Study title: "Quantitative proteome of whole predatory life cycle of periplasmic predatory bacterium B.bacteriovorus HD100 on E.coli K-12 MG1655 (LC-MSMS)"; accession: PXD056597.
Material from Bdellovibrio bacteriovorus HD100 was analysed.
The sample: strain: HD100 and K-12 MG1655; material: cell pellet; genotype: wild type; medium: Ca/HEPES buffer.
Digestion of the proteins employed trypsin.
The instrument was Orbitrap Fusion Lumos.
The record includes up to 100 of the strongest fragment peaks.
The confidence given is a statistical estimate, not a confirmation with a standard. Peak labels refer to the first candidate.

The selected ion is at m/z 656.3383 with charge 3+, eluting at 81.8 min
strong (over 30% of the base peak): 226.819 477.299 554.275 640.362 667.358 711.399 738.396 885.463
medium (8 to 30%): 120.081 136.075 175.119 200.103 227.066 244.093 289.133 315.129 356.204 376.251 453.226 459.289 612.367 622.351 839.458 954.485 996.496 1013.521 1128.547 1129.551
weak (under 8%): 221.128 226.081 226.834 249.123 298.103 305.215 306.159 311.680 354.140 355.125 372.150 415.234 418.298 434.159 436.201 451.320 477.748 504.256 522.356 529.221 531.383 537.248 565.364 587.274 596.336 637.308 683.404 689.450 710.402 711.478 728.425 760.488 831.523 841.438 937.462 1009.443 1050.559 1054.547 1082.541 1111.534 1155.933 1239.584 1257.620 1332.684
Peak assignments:
ion	m/z
immonium F	120.081
immonium Y	136.075
y(1)	175.119
internal-AQ	200.103
internal-TF-CO	221.128
internal-QD	244.093
internal-TF	249.123
y(2)-NH3	289.133
whole tag	305.215
y(2)	306.159
internal-AQD	315.129
internal-QDQ	372.150
b(1)	376.251
y(3)-NH3	436.201
y(3)	453.226
b(2)-H2O	459.289
b(2)	477.299
y(4)-NH3	537.248
y(4)	554.275
a(3)	612.367
b(3)-H2O	622.351
b(3)	640.362
y(5)	667.358
a(4)	683.404
b(4)	711.399
y(6)	738.396
b(5)	839.458
y(7)	885.463
b(6)-NH3	937.462
b(6)	954.485
y(8)-NH3	996.496
y(8)	1013.521
a(7)	1054.547
b(7)	1082.541
y(9)	1128.547
y(9) isotope	1129.551
y(10)-NH3	1239.584
Sequence: (tmtpro)-ATYAQDQFAITFMR
Probability: 99%
Chemical formula: C83[13C]7H136N20[15N]2O25S
Share of listed intensity explained: 79%
Bonds covered: 13 of 13
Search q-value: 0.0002
Source protein: Uncharacterized protein (Bd3702, Q6MH56)
Protein positions: 443-456
Protein's organism: Bdellovibrio bacteriovorus